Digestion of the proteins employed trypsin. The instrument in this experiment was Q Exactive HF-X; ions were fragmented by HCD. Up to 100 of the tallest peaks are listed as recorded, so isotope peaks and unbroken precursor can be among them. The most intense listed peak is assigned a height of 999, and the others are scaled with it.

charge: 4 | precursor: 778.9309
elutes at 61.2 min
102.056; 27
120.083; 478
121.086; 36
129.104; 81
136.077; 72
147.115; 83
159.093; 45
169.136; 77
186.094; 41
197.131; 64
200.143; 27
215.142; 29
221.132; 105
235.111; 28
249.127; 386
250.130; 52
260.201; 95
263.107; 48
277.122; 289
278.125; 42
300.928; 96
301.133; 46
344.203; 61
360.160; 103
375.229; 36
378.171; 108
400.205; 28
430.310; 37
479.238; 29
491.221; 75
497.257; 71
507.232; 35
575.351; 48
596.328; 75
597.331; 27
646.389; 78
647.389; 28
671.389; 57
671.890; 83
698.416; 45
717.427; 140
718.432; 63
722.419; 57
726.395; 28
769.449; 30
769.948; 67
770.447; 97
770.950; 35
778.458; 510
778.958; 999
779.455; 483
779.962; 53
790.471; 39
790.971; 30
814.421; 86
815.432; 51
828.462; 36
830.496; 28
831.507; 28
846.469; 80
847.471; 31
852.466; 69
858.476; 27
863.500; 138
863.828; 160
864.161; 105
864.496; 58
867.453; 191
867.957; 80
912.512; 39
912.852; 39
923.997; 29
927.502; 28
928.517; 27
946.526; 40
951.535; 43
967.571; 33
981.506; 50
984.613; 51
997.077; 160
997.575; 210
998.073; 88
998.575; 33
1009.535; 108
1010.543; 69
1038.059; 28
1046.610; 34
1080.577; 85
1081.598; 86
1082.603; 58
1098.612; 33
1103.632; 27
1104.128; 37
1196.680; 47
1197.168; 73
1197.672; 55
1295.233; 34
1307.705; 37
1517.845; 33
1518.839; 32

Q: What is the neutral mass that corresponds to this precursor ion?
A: By the relation M = (m/z − 1.00728) × 4, M is 3111.694 Da.

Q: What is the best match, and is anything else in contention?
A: FETFPVWNVPLKHPLNIAYEAATVDLK
Confidence in the match: firm

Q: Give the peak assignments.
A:
102.056 → immonium E
120.083 → immonium F
121.086 → immonium F M+1
129.104 → y1-H2O
136.077 → immonium Y
147.115 → y1
159.093 → immonium W
169.136 → internal-PV-CO
197.131 → internal-PV
235.111 → internal-AY
249.127 → a2
250.130 → a2 M+1
260.201 → y2
277.122 → b2
278.125 → b2 M+1
301.133 → internal-WN
344.203 → internal-FPV
360.160 → b3-H2O
375.229 → y3
378.171 → b3
400.205 → internal-VWN
497.257 → internal-PVWN
507.232 → b4-H2O
575.351 → y5
596.328 → internal-PVWNV
597.331 → internal-PVWNV M+1
646.389 → y6
647.389 → y6 M+1
717.427 → y7
718.432 → y7 M+1
828.462 → y8-H2O
846.469 → y8
847.471 → y8 M+1
863.500 → y23³⁺
863.828 → y23³⁺ M+1
864.161 → y23³⁺ M+2
864.496 → y23³⁺ M+3
912.512 → y24³⁺
912.852 → y24³⁺ M+1
997.077 → y18²⁺
997.575 → y18²⁺ M+1
998.073 → y18²⁺ M+2
998.575 → y18²⁺ M+3
1009.535 → y9
1010.543 → y9 M+1
1046.610 → y19²⁺
1080.577 → y10
1103.632 → y20²⁺
1104.128 → y20²⁺ M+1
1196.680 → y21²⁺
1307.705 → y12
1517.845 → y14
1518.839 → y14 M+1

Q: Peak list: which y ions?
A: y1, y2, y3, y5, y6, y7, y8, y9, y10, y12, y14, y18, y19, y20, y21, y23 and y24.

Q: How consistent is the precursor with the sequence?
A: The theoretical m/z is 778.9181, which gives an error of +16.4 ppm.